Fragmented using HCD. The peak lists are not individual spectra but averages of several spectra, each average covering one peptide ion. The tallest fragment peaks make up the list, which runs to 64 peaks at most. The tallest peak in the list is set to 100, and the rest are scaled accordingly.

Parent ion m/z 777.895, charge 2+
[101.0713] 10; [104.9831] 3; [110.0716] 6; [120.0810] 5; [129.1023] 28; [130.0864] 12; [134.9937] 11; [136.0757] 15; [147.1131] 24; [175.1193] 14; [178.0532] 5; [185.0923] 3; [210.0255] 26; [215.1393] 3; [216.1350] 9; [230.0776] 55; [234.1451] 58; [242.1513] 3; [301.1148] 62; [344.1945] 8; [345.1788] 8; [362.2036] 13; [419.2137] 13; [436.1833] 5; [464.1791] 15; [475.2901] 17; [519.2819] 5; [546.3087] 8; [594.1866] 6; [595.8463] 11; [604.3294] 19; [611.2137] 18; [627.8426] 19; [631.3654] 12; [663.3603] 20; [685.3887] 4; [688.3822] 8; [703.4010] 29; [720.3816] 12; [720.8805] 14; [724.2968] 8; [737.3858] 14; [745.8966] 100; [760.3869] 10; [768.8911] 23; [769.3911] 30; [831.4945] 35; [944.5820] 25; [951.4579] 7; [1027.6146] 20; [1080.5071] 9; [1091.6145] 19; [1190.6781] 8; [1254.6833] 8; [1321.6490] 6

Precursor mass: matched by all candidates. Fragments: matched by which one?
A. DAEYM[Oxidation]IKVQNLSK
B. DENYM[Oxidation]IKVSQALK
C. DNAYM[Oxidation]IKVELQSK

Chosen: C (DNAYM[Oxidation]IKVELQSK).

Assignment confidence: 0.99
Matched peaks:
mz,ion
745.90,parent-CH4SO++
301.11,b3
234.15,y2
230.08,b2
831.49,y7
769.39,parent-NH3++
703.40,y6
129.10,y1-H2O
944.58,y8
147.11,y1
768.89,parent-H2O++
1027.61,y9-CH4SO
663.36,y11++
627.84,y10++
1091.61,y9
604.33,y5
611.21,b5
475.29,y4
464.18,b4
136.08,Y immonium
720.88,y12++ iso1
362.20,y3
130.09,y1-NH3
720.38,y12++
631.37,y11-CH4SO++
595.85,y10-CH4SO++
101.07,Q immonium
1080.51,b9
216.14,y2-H2O
688.38,y12-CH4SO++
1190.68,y10-CH4SO
1254.68,y10
345.18,y3-NH3
546.31,y9++
344.19,y3-H2O
724.30,b6
951.46,b8
594.19,b5-NH3
1321.65,b11
436.18,a4
685.39,y6-H2O
242.15,internal LQ